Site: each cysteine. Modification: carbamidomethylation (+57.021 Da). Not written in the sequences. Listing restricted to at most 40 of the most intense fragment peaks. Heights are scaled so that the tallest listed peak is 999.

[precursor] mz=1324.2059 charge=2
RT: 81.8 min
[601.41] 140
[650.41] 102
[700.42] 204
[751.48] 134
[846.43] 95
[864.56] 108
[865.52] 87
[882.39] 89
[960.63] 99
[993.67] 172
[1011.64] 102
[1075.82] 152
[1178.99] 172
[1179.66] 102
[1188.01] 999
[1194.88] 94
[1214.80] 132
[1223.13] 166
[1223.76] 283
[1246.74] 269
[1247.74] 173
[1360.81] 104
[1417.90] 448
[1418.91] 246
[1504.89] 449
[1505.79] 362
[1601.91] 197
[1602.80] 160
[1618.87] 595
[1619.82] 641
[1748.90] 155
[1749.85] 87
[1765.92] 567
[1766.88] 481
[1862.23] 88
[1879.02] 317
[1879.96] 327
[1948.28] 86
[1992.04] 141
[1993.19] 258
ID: TTAPDGLLLFNSGNGNDFIVIELVK (99%)
Calculated mass: 2646.3905 Da
Precursor error: +2.6 ppm
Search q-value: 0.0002
Precursor neutral mass: 2646.397 Da
Ions assigned: 601.41 [y5], 700.42 [y6], 751.48 [b8-H2O], 864.56 [b9-H2O], 882.39 [b9], 960.63 [y8], 1011.64 [b10-H2O], 1075.82 [y9], 1188.01 [y22 2+], 1223.13 [y23 2+], 1246.74 [y11], 1247.74 [y11 isotope], 1360.81 [y12], 1417.90 [y13], 1418.91 [y13 isotope], 1504.89 [y14], 1505.79 [y14 isotope], 1601.91 [y15-NH3], 1602.80 [y15-NH3 isotope], 1618.87 [y15], 1619.82 [y15 isotope], 1748.90 [y16-NH3], 1749.85 [y16-NH3 isotope], 1765.92 [y16], 1766.88 [y16 isotope], 1879.02 [y17], 1879.96 [y17 isotope], 1992.04 [y18]

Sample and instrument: The study's record names Mus musculus and Rattus norvegicus. Conditions of this sample: material: brain membrane fraction; treatment: affinity purification with anti-NRX1-3; method: Orbitrap Elite, CID top10. Proteolysis was carried out with trypsin. Fragmentation technique: CID. MS2 resolution: low (0.5 m/z tolerance).